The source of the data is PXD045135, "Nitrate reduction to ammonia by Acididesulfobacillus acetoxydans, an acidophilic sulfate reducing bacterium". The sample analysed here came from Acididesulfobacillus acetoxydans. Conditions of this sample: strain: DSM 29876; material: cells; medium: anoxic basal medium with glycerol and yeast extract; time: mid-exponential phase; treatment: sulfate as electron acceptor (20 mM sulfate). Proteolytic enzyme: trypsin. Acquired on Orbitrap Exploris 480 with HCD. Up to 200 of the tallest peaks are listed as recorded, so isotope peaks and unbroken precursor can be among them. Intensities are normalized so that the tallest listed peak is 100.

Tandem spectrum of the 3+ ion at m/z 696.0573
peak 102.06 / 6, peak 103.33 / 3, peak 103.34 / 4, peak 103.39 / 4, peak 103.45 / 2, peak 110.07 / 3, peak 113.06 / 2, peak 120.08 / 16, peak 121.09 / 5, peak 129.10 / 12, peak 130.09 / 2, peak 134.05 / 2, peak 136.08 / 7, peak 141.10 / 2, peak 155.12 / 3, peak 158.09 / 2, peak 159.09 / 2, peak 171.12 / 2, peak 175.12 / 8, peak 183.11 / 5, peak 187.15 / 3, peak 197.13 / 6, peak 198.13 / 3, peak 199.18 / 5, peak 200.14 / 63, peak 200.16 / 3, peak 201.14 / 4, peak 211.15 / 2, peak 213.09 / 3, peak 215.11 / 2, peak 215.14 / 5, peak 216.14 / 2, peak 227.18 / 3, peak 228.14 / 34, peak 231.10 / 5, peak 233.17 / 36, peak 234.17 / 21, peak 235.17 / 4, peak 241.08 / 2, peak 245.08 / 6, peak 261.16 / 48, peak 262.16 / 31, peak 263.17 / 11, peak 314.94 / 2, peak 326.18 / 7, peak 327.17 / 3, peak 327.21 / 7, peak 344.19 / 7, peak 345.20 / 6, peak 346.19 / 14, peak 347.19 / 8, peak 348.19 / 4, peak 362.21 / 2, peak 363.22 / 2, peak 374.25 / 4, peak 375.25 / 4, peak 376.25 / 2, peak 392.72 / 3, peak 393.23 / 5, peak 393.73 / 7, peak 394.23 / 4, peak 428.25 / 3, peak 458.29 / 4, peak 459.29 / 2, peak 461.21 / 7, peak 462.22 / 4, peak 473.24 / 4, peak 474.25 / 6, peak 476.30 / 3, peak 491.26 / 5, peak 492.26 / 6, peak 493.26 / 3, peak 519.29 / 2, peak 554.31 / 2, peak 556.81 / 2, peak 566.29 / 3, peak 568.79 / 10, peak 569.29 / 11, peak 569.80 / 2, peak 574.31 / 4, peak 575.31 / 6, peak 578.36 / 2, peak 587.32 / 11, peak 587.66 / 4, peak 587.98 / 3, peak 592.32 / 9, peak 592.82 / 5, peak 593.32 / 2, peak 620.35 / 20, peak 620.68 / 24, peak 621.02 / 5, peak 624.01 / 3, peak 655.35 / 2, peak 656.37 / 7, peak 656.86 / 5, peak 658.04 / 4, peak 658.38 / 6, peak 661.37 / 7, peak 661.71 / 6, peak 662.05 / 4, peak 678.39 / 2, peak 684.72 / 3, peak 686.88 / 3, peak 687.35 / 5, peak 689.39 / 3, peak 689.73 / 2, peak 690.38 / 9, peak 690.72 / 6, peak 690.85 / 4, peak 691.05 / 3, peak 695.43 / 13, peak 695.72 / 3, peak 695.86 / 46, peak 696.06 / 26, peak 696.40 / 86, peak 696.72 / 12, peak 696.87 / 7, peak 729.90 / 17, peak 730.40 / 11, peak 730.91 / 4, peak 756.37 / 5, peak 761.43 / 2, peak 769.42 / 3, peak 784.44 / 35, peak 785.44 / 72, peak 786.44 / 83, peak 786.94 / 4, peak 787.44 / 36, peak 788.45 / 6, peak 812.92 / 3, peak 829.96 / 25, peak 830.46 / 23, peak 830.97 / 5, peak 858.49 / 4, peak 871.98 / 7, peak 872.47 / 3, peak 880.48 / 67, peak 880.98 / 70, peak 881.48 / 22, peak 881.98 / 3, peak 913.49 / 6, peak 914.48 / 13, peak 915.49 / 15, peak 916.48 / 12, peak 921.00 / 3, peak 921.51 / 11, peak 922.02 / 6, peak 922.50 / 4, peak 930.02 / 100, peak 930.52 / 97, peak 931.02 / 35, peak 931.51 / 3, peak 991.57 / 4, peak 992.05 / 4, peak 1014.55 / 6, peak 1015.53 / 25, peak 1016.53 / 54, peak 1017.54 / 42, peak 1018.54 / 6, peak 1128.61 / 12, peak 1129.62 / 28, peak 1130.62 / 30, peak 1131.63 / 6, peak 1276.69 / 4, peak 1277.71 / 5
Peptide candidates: {"NIVTSLFKHERIETTAAR": "firm"}
Modified residues: none; Error: +8.1 ppm; Explained intensity: 49%; From protein: Large ribosomal subunit protein bL17 (rplQ, A0A8S0W6V1); Neutral mass: 2085.150 Da; Order taken from the database: H9-R11, I12-E13, T14-A16
Explained peaks: 102.06: imm. E, 110.07: imm. H, 120.08: imm. F, 158.09: y1-NH3, 175.12: y1, 200.14: a2, 201.14: a2 isotope, 213.09: int. ET-H2O, 228.14: b2, 231.10: int. ET, 233.17: int. LF-CO, 261.16: int. LF, 327.21: b3, 348.19: int. SLF, 428.25: b4, 519.29: y5, 587.32: y15^3, 587.66: y15^3 isotope, 592.32: y10^2, 592.82: y10^2 isotope, 593.32: y10^2 2nd isotope, 620.35: y16^3, 620.68: y16^3 isotope, 621.02: y16^3 2nd isotope, 656.37: y11^2, 658.04: y17^3, 658.38: y17^3 isotope, 690.38: p-NH3^3, 690.72: p-NH3^3 isotope, 691.05: p-NH3^3 2nd isotope, 729.90: y12^2, 730.40: y12^2 isotope, 761.43: y7, 784.44: b13^2, 786.44: y13^2, 786.94: y13^2 isotope, 829.96: y14^2, 830.46: y14^2 isotope, 871.98: y15-NH3^2, 880.48: y15^2, 880.98: y15^2 isotope, 881.48: y15^2 2nd isotope, 881.98: y15^2 3rd isotope, 921.00: b16^2, 921.51: y16-NH3^2, 930.02: y16^2, 930.52: y16^2 isotope, 931.02: y16^2 2nd isotope